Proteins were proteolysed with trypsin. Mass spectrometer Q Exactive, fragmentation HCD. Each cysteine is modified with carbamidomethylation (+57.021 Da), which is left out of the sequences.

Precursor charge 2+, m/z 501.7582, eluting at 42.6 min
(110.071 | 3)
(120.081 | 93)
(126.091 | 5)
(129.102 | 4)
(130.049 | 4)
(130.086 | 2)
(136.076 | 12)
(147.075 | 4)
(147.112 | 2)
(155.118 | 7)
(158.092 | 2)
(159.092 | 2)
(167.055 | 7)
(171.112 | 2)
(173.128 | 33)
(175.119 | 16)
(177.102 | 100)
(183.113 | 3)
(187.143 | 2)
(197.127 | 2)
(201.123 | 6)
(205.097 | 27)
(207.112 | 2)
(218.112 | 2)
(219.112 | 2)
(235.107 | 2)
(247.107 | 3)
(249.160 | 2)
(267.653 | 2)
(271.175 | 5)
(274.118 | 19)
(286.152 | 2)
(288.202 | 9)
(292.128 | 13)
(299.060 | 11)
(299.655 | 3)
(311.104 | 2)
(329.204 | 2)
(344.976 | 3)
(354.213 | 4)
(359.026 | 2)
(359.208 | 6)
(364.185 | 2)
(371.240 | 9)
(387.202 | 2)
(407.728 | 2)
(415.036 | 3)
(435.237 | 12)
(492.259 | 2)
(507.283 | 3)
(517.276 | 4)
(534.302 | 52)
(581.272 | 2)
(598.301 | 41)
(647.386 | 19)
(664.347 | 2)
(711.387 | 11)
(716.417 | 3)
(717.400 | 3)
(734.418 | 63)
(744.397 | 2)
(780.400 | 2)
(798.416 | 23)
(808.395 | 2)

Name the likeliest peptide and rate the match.
GFSLYM(+15.99)LR (99%)

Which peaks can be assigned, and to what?
175.119 y1; 288.202 y2; 435.237 y3; 598.301 y4; 299.655 y4²⁺; 711.387 y5; 798.416 y6; 205.097 b2; 292.128 b3; 158.092 y1-NH3; 271.175 y2-NH3; 371.240 y3-CH4SO; 534.302 y4-CH4SO; 581.272 y4-NH3; 267.653 y4-CH4SO²⁺; 647.386 y5-CH4SO; 734.418 y6-CH4SO; 780.400 y6-H2O; 274.118 b3-H2O; 387.202 b4-H2O; 177.102 a2; 173.128 SL-CO internal; 183.113 SL-H2O internal; 201.123 SL internal; 207.112 FS-CO internal; 235.107 FS internal; 311.104 YM(+15.99) internal; 364.185 SLY internal; 120.081 imm F; 136.076 imm Y

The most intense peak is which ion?
m/z: 177.102 | Ion: a2 | Description: the first 2 residues (GF), charge 1+, minus CO

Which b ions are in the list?
b2 and b3.

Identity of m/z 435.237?
m/z 435.237, ion y3, the last 3 residues (MLR), charge 1+.

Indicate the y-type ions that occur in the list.
y1, y2, y3, y4, y5 and y6.